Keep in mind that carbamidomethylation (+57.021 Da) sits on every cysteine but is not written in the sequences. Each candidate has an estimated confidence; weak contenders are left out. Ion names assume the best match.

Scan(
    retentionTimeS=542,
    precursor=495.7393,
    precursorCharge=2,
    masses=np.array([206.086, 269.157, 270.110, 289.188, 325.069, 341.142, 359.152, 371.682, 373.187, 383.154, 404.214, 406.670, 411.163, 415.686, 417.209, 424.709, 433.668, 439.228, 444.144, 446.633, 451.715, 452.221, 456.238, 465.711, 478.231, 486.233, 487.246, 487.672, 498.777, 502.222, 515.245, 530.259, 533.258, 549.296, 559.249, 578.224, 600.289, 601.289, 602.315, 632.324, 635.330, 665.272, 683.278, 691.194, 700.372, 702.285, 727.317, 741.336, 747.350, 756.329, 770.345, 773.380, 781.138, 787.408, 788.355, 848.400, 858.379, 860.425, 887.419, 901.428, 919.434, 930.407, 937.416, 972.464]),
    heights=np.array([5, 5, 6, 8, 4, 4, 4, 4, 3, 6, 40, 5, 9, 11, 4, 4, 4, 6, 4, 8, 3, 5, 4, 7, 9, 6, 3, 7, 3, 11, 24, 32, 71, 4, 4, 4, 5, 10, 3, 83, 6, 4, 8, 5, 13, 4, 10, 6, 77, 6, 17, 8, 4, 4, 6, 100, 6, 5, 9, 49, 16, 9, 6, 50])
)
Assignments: 289.19 -> y3 +AAK, 404.21 -> y4 +N(deam), 533.26 -> y5 +E, 632.32 -> y6 +V, 747.35 -> y7 +D, 848.40 -> y8 +T, 424.71 -> y8(2+), 919.43 -> y9 +A, 359.15 -> b4, 702.29 -> b7 +VEN(deam), 515.25 -> y5-H2O, 901.43 -> y9-H2O, 451.72 -> y9-NH3(2+), 341.14 -> b4-H2O
Call: AATDVEN(deam)AAK
Chance of being right: 0.99
Alternatives: nothing close
PTMs: deamidation on N7
Theoretical neutral mass: 989.4666 Da
Precursor mass error: -2.5 ppm

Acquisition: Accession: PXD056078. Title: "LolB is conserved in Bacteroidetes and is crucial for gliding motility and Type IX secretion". The material is from Flavobacterium johnsoniae. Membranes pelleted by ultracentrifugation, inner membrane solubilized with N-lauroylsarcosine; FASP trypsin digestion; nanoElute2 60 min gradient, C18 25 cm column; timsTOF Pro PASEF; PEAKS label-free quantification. Proteolytic enzyme: trypsin. The instrument was timsTOF Pro.